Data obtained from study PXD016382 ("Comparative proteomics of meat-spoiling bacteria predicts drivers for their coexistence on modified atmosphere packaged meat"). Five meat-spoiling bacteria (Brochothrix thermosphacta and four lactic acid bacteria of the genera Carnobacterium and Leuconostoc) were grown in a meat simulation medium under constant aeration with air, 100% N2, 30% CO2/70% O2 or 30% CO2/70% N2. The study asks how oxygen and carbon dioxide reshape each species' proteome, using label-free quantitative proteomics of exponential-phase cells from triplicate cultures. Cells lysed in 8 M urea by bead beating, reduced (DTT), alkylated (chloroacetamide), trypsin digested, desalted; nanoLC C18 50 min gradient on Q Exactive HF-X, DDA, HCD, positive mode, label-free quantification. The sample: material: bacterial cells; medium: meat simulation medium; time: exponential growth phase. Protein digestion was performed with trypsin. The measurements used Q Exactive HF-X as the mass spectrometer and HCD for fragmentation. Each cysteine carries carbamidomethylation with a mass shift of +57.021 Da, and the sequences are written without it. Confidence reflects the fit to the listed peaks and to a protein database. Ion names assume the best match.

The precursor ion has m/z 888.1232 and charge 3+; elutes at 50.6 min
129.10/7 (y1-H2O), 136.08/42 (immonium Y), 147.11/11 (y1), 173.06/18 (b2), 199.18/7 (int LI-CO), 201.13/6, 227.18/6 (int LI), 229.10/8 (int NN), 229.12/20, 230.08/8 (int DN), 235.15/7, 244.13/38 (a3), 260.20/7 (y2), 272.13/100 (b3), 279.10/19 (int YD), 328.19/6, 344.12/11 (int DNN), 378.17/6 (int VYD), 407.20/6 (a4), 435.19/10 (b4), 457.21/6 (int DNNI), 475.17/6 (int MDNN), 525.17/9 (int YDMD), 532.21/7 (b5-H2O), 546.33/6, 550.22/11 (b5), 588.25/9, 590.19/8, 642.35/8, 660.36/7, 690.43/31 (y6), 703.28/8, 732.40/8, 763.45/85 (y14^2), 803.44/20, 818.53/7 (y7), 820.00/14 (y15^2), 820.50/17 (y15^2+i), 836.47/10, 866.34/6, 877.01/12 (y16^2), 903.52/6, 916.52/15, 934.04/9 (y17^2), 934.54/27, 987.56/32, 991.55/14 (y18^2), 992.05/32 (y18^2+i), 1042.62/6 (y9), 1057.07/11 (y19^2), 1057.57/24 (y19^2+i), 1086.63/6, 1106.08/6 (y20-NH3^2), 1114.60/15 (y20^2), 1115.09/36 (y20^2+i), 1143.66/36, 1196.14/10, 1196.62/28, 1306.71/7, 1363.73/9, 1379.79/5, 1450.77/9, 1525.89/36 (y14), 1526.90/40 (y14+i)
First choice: N(+0.98)GVYDMDNNIPATITSHKPGYLIK (prob. 98%)
Mods: deamidation on N1 | Elemental formula: C118H184N30O38S | Calculated mass: 2661.3109 Da | Explained intensity: 70% | From protein: Formate acetyltransferase (pflB, A0AAW9KBM5) | Organism: Carnobacterium maltaromaticum | Neutral mass: 2661.348 Da | Stretches of unproven order: N1-G2, P11-T15, S16-H17, P19-L22